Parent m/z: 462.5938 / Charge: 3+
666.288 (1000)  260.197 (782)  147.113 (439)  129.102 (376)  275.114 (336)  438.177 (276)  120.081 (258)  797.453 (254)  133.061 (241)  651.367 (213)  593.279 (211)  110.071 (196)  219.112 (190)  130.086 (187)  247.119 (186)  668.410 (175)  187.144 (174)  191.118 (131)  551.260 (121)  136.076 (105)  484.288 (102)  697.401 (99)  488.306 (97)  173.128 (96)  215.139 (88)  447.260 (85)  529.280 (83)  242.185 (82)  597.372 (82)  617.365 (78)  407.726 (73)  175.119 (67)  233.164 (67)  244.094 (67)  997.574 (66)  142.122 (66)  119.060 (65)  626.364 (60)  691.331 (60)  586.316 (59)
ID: LTSSSIEALSHLK
Certainty: very strong, 99%
Chemical formula: C60H104N16O21
Mass error: +2.4 ppm
Backbone bonds with an ion: 8 of 12
Source protein: CD180 molecule (Cd180, A0ABK0LDN3)
Order not fixed by the main ion series: L1-T2, S5-I6, S10-H11
Ions assigned: y2+ (260.197); y1+ (147.113); y1-H2O+ (129.102); y7+ (797.453); H immonium (110.071); y1-NH3+ (130.086); y6+ (668.410); a2+ (187.144); y4+ (484.288); b2+ (215.139); y8-NH3++ (447.260); y2-H2O+ (242.185); y5+ (597.372); y9+ (997.574); y11++ (586.316)

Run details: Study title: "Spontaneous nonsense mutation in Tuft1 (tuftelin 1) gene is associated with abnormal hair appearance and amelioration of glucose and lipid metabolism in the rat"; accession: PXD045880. This one is from Rattus norvegicus. Recorded for this sample: strain: BXH6 recombinant inbred; material: liver; genotype: Tuft1 nonsense mutant. The proteins underwent trypsin digestion. These are HCD spectra acquired on Orbitrap Exploris 480.